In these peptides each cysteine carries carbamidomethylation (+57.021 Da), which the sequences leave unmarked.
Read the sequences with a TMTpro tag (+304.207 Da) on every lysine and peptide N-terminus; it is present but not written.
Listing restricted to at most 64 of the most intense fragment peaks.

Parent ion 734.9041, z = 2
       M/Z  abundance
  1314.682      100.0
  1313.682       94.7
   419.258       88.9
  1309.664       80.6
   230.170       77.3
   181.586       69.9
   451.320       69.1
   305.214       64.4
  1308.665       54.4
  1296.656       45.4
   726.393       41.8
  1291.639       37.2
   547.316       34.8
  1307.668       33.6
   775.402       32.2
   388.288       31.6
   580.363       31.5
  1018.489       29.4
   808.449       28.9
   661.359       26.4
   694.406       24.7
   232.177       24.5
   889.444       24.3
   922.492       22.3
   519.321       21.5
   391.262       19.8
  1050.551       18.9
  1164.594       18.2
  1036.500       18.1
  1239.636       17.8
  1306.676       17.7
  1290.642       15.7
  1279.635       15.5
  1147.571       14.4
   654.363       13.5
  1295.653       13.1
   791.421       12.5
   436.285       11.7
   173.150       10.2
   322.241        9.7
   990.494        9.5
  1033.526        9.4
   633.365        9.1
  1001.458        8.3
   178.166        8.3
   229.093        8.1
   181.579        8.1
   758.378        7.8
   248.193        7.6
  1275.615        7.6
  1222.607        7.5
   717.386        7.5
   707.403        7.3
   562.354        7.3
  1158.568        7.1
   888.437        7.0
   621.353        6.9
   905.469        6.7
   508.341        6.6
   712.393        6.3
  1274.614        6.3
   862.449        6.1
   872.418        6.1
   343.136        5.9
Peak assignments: 305.214 whole tag, 343.136 internal NNN, 391.262 a1, 419.258 b1, 451.320 y1, 519.321 a2, 547.316 b2, 562.354 y2-H2O, 580.363 y2, 633.365 a3, 661.359 b3, 694.406 y3, 726.393 parent-NH3 2+, 758.378 b4-NH3, 775.402 b4, 791.421 y4-NH3, 808.449 y4, 872.418 b5-NH3, 889.444 b5, 905.469 y5-NH3, 922.492 y5, 990.494 a6, 1001.458 b6-NH3, 1018.489 b6, 1033.526 y6-NH3, 1050.551 y6
Leading candidate: NQNNNEK (near certain, 99%)
Mods: only the fixed ones; Matched intensity: 41%; Protein match: Merozoite surface protein 3 (PF3D7_1035400, Q8IJ55); Organism: Plasmodium falciparum; Precursor neutral mass: 1467.794 Da; Residues whose order the peaks leave open: none

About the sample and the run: Derived from Plasmodium falciparum 3D7. Sample details: strain: 3D7; material: schizonts; treatment: compound 2 for 2 h then washout for 15 min; extract: phosphopeptides (SMOAC TiO2 and Fe-NTA), high pH reversed-phase fraction; tmt mix: PKG-GFP control, pkg T695A and pkg T695E lines (rapamycin treated), 3 biological x 2 technical replicates; fraction: 4. The proteins had been digested by trypsin. Mass spectrometer: Orbitrap Eclipse. Fragmentation method: HCD.